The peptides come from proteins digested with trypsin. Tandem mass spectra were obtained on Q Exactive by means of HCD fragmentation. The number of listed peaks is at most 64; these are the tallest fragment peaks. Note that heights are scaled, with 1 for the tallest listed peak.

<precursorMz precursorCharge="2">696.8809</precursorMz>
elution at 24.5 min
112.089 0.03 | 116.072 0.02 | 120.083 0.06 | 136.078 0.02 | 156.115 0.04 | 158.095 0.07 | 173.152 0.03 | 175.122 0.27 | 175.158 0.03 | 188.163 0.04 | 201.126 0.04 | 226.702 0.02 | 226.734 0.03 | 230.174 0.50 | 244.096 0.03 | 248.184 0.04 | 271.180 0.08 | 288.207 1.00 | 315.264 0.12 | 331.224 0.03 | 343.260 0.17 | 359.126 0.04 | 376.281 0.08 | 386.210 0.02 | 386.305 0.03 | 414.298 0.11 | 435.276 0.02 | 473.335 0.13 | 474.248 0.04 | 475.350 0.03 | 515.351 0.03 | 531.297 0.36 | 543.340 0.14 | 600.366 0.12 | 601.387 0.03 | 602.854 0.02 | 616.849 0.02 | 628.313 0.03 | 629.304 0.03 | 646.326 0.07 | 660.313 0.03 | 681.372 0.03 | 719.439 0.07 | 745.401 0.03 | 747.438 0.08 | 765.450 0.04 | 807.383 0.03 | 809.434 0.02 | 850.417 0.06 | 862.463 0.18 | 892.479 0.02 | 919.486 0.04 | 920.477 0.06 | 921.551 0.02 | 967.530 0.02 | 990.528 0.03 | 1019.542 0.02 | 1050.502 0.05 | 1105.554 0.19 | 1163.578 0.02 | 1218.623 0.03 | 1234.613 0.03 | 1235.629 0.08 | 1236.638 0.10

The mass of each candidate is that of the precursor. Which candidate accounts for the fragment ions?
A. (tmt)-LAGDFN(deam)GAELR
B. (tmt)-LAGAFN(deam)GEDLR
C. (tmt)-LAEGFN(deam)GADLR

Best fit: C

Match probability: 99%
Labelled peaks:
112.089	Imm-R-NH3
120.083	Imm-F
158.095	y1-NH3
175.122	y1
230.174	intact tag
244.096	int(N(deam)GA)
271.180	y2-NH3
288.207	y2
315.264	a1
343.260	b1
359.126	int(N(deam)GAD)
386.210	y3-NH3
386.305	a2
414.298	b2
515.351	a3
531.297	y5
543.340	b3
600.366	b4
628.313	y6-H2O
629.304	y6-NH3
646.326	y6
719.439	a5
747.438	b5
850.417	y8
862.463	b6
919.486	b7
990.528	b8
1050.502	y10
1105.554	b9